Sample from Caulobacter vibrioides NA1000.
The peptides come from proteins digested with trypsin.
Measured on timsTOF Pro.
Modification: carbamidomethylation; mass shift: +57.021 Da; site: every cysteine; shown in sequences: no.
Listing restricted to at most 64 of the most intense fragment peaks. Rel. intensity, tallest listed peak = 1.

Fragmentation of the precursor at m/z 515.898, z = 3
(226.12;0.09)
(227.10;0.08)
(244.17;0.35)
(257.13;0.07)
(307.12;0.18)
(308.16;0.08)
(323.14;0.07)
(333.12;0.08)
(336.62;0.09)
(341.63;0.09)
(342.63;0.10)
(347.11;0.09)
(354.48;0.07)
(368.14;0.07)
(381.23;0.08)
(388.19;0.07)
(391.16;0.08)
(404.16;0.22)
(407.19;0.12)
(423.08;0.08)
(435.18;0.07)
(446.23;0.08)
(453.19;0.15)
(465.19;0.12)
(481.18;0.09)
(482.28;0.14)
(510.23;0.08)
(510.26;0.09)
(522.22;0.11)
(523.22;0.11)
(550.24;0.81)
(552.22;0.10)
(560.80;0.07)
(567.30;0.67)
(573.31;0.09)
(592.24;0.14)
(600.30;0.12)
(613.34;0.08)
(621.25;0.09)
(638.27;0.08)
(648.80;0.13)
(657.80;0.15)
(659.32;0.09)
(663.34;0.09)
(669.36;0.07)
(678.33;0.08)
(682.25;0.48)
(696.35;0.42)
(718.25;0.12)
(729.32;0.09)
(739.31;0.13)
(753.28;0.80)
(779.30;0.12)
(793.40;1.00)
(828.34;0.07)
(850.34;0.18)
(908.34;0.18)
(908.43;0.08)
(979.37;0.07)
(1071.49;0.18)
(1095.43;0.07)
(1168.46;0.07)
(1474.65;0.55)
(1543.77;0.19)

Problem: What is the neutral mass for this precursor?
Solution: In daltons, 1544.672, from (m/z − 1.00728) × 3.

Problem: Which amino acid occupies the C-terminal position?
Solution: K (lysine).

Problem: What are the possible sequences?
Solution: ACDKYDPEWHPK (confident, 99%)

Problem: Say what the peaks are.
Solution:
y2	244.17
y3	381.23
y4	567.30
y5	696.35
y6	793.40
y7	908.43
y8	1071.49
y9++	600.30
y10++	657.80
y11	1474.65
b3	347.11
b5	638.27
b6	753.28
b7	850.34
b8	979.37
y5-H2O	678.33
y6-H2O++	388.19
y10-H2O++	648.80
y11-NH3++	729.32
b6-H2O++	368.14
precursor-NH3+++	510.23
PE internal	227.10
CDK internal	404.16
DKY internal	407.19
EWH internal	453.19
DKYD internal	522.22
PEWH internal	550.24

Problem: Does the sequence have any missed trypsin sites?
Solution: 1; cleavage was missed after K4.

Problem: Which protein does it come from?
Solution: Oxygen-dependent coproporphyrinogen-III oxidase (hemF, B8GZX1), residues 166 to 177.

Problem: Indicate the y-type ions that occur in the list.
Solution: y2, y3, y4, y5, y6, y7, y8, y9, y10 and y11.